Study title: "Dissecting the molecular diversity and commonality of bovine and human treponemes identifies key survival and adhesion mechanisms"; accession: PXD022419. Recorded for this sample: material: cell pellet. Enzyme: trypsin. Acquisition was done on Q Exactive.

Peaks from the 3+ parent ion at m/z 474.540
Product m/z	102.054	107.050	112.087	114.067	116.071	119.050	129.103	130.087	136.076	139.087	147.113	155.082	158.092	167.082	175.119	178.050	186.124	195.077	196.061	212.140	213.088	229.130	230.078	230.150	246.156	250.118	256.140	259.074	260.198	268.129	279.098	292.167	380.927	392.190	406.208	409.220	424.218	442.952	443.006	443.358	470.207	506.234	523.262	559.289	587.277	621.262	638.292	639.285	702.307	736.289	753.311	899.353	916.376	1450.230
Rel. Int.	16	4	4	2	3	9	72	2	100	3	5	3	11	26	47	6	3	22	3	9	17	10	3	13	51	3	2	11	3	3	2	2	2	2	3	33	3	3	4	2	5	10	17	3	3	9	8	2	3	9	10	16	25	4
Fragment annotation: y1 +R (175.12), y2 +A (246.16), y3 +Y (409.22), y4 +N (523.26), y5 +D (638.29), y6 +D (753.31), y7 +Y (916.38), b4 (506.23), b7 +YDD (899.35), y1-NH3 (158.09), y2-NH3 (229.13), y3-NH3 (392.19), y5-NH3 (621.26), y6-NH3 (736.29), b2-CH4SO (213.09), b2-H2O (259.07), a1 (102.05), internal TK-H2O (212.14), internal DN (230.08), internal TK (230.15), internal YD (279.10), internal KY (292.17), imm R-NH3 (112.09), imm Y (136.08)
Peptide call: EM(+15.99)TKYDDNYAR, confident
Cleavages seen: 7 of 10
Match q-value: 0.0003
Protein match: Extracellular solute-binding protein (HMPREF9195_01649, A0AA87TEN7)
Position in protein: 427-437
Precursor neutral mass: 1420.598 Da